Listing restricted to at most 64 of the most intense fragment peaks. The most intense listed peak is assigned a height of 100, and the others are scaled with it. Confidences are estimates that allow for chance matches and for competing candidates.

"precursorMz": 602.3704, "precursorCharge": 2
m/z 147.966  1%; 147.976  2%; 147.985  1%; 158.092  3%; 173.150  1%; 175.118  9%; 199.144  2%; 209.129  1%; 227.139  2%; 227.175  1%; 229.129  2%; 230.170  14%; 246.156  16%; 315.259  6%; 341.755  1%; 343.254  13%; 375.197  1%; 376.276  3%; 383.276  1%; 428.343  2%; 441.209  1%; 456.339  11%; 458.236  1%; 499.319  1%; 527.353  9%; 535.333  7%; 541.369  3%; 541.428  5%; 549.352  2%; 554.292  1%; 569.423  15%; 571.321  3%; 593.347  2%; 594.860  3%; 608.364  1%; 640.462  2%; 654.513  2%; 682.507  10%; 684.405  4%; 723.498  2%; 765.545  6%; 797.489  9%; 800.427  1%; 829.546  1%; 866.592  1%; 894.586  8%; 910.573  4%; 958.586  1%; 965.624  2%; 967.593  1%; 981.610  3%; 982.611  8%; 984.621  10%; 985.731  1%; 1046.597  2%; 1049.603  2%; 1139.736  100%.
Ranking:
* (+229.16)-LLILM(+15.99)EAR [99%]
Mods: a TMT 6/10/11-plex tag on the N-terminus and oxidation on M5 | Cleavages seen: 7 of 7 | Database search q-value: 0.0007 | Source protein: Isoleucine--tRNA ligase, cytoplasmic (IARS1, A0A8C0M0E3) | Organism: Canis lupus
Annotated peaks: 175.12 = y1, 246.16 = y2, 375.20 = y3, 343.25 = b1, 456.34 = b2, 569.42 = b3, 682.51 = b4, 829.55 = b5, 958.59 = b6, 158.09 = y1-NH3, 229.13 = y2-NH3, 458.24 = y4-CH4SO, 571.32 = y5-CH4SO, 684.41 = y6-CH4SO, 797.49 = y7-CH4SO, 765.55 = b5-CH4SO, 894.59 = b6-CH4SO, 965.62 = b7-CH4SO, 315.26 = a1, 428.34 = a2, 541.43 = a3, 654.51 = a4, 230.17 = whole tag

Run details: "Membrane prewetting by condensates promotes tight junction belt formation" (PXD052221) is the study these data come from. Sampled organism(s): Canis lupus familiaris. Conditions of this sample: strain: MDCK-II. Proteins were subjected to digestion with trypsin. Note that the instrument was Orbitrap Fusion Lumos.